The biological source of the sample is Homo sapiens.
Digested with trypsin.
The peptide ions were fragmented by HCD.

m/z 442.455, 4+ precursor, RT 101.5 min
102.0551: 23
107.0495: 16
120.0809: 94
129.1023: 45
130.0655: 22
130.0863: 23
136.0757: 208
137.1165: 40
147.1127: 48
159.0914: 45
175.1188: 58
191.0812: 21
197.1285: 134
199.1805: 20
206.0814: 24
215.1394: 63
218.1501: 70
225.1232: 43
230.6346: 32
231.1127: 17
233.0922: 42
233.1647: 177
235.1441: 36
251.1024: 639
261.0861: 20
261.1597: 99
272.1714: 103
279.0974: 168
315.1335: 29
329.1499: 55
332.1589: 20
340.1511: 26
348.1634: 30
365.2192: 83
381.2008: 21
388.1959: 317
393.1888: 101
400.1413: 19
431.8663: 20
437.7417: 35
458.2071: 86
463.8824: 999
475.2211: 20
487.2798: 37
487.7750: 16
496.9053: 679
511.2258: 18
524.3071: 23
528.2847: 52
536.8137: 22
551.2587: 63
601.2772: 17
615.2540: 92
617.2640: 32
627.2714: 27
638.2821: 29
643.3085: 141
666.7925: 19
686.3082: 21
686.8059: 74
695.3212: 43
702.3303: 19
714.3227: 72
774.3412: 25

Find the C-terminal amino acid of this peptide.
The residue is arginine (R).

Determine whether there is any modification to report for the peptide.
The answer is no.

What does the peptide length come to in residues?
It contains 13 residues.

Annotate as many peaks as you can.
| m/z | ion |
|---|---|
| 175.1188 | y1 |
| 230.6346 | y3 2+ |
| 388.1959 | y5 2+ |
| 511.2258 | y7 2+ |
| 393.1888 | y8 3+ |
| 695.3212 | y10 2+ |
| 463.8824 | y10 3+ |
| 348.1634 | y10 4+ |
| 496.9053 | y11 3+ |
| 551.2587 | y12 3+ |
| 279.0974 | b2 |
| 475.2211 | b4 |
| 638.2821 | y9-NH3 2+ |
| 686.3082 | y10-H2O 2+ |
| 686.8059 | y10-NH3 2+ |
| 261.0861 | b2-H2O |
| 251.1024 | a2 |
| 197.1285 | VP internal |
| 601.2772 | WERE internal |
| 615.2540 | PDRMD internal |
| 102.0551 | immonium E |
| 136.0757 | immonium Y |
| 159.0914 | immonium W |

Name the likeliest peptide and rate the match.
DYVPDRMDWERER
Certainty: high
Other candidates: none found